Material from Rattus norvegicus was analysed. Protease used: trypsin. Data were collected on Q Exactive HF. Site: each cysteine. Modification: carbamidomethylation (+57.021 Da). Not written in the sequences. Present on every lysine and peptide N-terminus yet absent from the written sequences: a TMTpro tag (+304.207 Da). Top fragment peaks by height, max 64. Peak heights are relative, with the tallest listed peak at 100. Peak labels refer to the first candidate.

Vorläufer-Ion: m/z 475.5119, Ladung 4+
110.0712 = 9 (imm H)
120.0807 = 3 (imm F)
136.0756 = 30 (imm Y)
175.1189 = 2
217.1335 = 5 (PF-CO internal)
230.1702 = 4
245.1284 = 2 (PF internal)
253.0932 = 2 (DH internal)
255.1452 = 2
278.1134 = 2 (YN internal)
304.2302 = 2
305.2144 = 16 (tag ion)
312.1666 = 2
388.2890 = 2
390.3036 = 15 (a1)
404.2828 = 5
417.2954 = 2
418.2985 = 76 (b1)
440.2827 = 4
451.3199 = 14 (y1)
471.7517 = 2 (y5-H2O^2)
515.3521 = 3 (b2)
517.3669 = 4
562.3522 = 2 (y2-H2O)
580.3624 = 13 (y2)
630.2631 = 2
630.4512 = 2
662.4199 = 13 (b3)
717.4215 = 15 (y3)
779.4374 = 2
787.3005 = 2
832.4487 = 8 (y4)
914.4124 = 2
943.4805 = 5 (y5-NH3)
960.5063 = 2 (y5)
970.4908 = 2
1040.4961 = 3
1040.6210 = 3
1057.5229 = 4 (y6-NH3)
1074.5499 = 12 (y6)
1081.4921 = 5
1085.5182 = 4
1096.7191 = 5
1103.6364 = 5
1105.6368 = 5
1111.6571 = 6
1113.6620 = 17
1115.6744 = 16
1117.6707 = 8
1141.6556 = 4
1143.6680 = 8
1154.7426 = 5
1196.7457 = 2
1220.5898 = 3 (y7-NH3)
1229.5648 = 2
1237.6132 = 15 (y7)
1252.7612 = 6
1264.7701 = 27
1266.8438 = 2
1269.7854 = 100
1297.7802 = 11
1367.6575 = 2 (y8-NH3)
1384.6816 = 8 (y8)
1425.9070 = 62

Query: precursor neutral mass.
The m/z less the proton mass (1.00728), all multiplied by 4, is 1898.018 Da.

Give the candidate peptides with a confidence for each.
LPFYNQDHEK, probability 99%

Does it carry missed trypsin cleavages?
Zero missed sites.

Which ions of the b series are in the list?
b1, b2 and b3.

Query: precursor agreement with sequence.
The deviation from the calculated m/z of 475.5119 is +0.1 ppm.